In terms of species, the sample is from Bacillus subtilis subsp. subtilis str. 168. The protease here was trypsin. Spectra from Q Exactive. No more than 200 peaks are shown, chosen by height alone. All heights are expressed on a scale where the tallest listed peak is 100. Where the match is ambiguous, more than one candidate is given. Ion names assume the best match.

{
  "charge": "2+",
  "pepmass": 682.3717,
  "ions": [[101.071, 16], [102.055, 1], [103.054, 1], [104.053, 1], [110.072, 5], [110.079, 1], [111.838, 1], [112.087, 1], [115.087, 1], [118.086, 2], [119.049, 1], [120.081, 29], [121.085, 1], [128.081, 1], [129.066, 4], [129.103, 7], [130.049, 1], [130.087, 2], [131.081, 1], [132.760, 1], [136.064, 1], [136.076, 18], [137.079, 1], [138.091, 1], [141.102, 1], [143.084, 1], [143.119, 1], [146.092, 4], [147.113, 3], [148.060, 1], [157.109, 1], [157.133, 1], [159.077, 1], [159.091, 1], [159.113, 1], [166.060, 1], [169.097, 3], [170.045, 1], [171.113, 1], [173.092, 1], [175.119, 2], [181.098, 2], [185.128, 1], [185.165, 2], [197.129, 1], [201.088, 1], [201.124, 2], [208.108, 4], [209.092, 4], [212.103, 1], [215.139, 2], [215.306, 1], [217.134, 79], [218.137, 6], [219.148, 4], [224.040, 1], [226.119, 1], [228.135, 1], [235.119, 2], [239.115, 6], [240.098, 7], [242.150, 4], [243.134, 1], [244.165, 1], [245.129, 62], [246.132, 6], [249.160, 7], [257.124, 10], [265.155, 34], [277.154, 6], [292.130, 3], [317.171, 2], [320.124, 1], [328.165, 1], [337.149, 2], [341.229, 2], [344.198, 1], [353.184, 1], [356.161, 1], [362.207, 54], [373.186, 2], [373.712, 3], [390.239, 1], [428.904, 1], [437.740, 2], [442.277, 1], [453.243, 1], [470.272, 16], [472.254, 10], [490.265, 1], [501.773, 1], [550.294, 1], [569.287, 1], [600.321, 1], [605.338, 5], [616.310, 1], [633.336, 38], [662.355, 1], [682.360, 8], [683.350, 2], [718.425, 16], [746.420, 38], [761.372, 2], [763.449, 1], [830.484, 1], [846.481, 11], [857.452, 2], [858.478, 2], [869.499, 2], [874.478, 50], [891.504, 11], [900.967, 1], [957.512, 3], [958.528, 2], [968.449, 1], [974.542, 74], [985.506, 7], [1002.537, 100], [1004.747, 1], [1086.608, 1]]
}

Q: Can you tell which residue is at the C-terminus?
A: V, valine.

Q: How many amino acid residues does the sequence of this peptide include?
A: Residue count: 11.

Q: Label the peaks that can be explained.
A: 118.086 [y1 +V] | 265.155 [y2 +F] | 362.207 [y3 +P] | 490.265 [y4 +Q] | 341.229 [b3 +RLA] | 470.272 [b4 +E] | 633.336 [b5 +Y] | 317.171 [b5^2] | 746.420 [b6 +I] | 373.712 [b6^2] | 874.478 [b7 +Q] | 437.740 [b7^2] | 1002.537 [b8 +Q] | 501.773 [b8^2] | 550.294 [b9^2 +P] | 344.198 [y3-H2O] | 472.254 [y4-H2O] | 453.243 [b4-NH3] | 616.310 [b5-NH3] | 857.452 [b7-NH3] | 985.506 [b8-NH3] | 442.277 [a4] | 605.338 [a5] | 718.425 [a6] | 846.481 [a7] | 974.542 [a8] | 157.133 [int. LA-CO] | 173.092 [int. AE-CO] | 185.128 [int. LA] | 201.088 [int. AE] | 217.134 [int. PF-CO] | 226.119 [int. QP] | 242.150 [int. IQ] | 245.129 [int. PF] | 249.160 [int. YI-CO] | 257.124 [int. QQ] | 277.154 [int. YI] | 373.186 [int. QPF] | 101.071 [immonium Q] | 102.055 [immonium E] | 112.087 [immonium R-NH3] | 120.081 [immonium F] | 136.076 [immonium Y] | 121.085 [immonium F isotope] | 137.079 [immonium Y isotope] | 218.137 [int. PF-CO isotope] | 246.132 [int. PF isotope]

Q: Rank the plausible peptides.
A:
#1 RLAEYIQQPFV (prob. 99%)

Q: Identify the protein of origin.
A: General stress protein 14 (ywrO, P80871), residues 165 to 175.

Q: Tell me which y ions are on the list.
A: y1, y2, y3 and y4.

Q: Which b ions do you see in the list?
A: b3, b4, b5, b6, b7, b8 and b9.